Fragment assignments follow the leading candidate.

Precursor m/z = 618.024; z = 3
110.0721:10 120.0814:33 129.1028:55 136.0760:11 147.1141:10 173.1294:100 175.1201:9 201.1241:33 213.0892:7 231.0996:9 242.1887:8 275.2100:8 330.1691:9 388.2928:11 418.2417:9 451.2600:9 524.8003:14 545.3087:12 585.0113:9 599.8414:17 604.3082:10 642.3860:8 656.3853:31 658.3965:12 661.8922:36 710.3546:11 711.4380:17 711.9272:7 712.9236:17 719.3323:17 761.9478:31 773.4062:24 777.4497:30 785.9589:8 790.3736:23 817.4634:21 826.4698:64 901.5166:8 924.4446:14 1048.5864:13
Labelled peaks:
147.1141  y1 +K
661.8922  y12²⁺
761.9478  y14²⁺ +TV
826.4698  y15²⁺ +E
201.1241  b2 +SI
330.1691  b3 +E
604.3082  b11²⁺
129.1028  y1-H2O
242.1887  y2-H2O
817.4634  y15-H2O²⁺
173.1294  a2
213.0892  int. ET-H2O
231.0996  int. ET
120.0814  imm(F)
Possible sequences:
* SIETVSSDFLKSKGLIK [fairly confident, 90%]
PTMs: none
Molecular formula: C83H142N20O27
Theoretical neutral mass: 1851.0353 Da
Intensity explained: 54%
Cleavages seen: 5 of 16
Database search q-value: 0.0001
Organism: Acididesulfobacillus acetoxydans
Observed mass: 1851.050 Da
Residues whose order the peaks leave open: S1-I2, T4-V5, S6-K11, S12-I16

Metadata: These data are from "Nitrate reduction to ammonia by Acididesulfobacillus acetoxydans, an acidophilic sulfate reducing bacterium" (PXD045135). This sample is of Acididesulfobacillus acetoxydans origin. Sample conditions: strain: DSM 29876; material: cells; medium: anoxic basal medium with glycerol and yeast extract; time: mid-exponential phase; treatment: sulfate as electron acceptor (20 mM sulfate). Peptides were produced with trypsin as the protease. Acquired on Orbitrap Exploris 480 with HCD.